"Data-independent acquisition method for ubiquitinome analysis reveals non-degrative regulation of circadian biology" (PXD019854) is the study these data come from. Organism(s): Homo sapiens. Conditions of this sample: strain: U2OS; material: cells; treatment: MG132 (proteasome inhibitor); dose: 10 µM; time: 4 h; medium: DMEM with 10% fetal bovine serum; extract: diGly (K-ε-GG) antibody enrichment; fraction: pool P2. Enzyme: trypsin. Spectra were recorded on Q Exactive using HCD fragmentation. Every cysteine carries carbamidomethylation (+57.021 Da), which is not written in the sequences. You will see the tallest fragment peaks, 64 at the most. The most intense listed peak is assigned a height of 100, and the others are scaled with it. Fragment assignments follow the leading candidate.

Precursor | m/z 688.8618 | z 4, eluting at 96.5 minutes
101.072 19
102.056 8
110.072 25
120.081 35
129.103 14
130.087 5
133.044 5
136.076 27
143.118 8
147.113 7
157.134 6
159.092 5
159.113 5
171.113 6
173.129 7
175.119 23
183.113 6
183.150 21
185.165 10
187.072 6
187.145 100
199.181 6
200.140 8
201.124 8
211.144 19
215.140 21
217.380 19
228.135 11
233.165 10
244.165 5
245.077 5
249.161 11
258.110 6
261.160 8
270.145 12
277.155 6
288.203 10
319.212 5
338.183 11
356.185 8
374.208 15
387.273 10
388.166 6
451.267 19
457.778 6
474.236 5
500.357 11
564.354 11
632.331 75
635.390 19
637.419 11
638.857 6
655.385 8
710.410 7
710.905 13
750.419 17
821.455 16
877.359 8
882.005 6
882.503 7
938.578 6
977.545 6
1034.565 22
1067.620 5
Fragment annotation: 175.12 y(1) +R, 338.18 y(2) +Y, 451.27 y(3) +L, 564.35 y(4) +L, 635.39 y(5) +A, 750.42 y(6) +D, 821.46 y(7) +A, 977.55 y(9) +GV, 1034.57 y(10) +G, 638.86 y(11)(2+) +K[GG], 882.01 y(15)(2+), 261.16 b(2) +LF, 877.36 b(7), 233.17 a(2), 228.14 internal GVA, 258.11 internal ADA, 374.21 internal PLY, 101.07 immonium Q, 102.06 immonium E, 120.08 immonium F, 136.08 immonium Y, 882.50 y(15)(2+)+i
Ranking:
* LFQEDDEIPLYLK[GG]GGVADALLYR, 99%
PTMs: a diglycine remnant of ubiquitin on K13
Precursor mass error: +2.2 ppm
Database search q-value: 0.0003
Protein's organism: Homo sapiens
Neutral mass: 2751.418 Da